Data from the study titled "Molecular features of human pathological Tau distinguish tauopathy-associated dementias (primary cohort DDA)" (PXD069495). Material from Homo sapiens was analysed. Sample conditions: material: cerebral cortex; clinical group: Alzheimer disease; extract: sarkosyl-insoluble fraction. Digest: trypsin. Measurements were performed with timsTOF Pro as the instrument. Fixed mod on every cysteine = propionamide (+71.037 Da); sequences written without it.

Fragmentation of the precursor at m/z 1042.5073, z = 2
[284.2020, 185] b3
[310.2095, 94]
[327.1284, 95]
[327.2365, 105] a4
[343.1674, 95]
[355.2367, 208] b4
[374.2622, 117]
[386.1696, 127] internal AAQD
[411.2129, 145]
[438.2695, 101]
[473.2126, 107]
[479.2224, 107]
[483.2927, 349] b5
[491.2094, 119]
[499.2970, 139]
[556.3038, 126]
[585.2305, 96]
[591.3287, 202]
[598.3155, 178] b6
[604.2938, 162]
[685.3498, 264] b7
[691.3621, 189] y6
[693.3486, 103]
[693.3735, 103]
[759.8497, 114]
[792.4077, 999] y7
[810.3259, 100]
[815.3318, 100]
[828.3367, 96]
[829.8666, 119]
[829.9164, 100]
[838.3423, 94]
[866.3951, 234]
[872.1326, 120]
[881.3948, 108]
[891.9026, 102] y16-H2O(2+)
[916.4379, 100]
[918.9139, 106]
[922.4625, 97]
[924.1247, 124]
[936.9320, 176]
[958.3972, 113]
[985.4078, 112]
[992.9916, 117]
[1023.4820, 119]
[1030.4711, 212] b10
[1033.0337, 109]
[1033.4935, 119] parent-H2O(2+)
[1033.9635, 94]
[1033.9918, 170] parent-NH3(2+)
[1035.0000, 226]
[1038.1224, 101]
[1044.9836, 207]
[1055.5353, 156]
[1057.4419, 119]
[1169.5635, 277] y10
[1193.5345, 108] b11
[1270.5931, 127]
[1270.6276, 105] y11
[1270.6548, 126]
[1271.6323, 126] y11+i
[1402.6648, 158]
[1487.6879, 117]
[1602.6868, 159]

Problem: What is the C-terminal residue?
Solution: K (lysine).

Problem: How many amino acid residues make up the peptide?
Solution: 19 residues in total.

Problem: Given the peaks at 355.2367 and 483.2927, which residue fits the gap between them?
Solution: The spacing comes out at 128.0560. That corresponds to glutamine (Q), residue mass 128.0586.

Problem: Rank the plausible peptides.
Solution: LVAAQDSETDYVTTDNLTK
Conf.: 99%

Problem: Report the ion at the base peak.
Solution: m/z 792.4077 = y7; the last 7 residues (TTDNLTK), charge 1+.